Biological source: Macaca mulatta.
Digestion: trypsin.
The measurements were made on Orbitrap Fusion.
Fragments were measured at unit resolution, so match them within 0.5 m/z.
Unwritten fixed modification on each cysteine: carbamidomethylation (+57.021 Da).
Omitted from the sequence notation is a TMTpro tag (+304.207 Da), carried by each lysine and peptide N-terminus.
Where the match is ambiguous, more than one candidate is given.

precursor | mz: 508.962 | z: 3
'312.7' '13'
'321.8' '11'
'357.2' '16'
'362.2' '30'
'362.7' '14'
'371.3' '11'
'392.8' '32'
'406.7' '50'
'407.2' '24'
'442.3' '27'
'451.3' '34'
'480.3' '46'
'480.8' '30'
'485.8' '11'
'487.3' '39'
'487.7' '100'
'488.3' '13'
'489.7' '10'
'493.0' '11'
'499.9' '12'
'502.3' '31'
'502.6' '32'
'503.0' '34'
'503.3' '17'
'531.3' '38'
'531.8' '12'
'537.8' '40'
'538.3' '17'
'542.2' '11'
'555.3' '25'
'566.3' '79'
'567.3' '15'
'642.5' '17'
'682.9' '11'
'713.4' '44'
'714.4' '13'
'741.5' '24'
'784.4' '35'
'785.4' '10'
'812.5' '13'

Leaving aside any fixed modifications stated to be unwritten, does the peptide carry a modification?
Yes, oxidation on M6.

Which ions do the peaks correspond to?
451.3 [y1+ +K] | 566.3 [y2+ +D] | 713.4 [y3+ +M[Oxidation]] | 357.2 [y3++] | 784.4 [y4+ +A] | 392.8 [y4++] | 485.8 [y6++ +SV] | 542.2 [y7++ +I] | 555.3 [b2+ +HI] | 642.5 [b3+ +S] | 321.8 [b3++] | 741.5 [b4+ +V] | 371.3 [b4++] | 812.5 [b5+ +A] | 406.7 [b5++] | 480.3 [b6++ +M[Oxidation]] | 537.8 [b7++ +D] | 362.2 [b4-H2O++] | 442.3 [b1+ or y5++] | 503.0 [prec-H2O+++] | 567.3 [y2+ isotope] | 714.4 [y3+ isotope] | 785.4 [y4+ isotope]

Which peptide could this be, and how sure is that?
HISVAM[Oxidation]DK
Assignment confidence: near certain

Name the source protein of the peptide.
Beta-1,4-galactosyltransferase (B4GALT1, F6WPI5), residues 268 to 275 (shared; other genes: 1).

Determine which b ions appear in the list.
b2, b3, b4, b5, b6 and b7.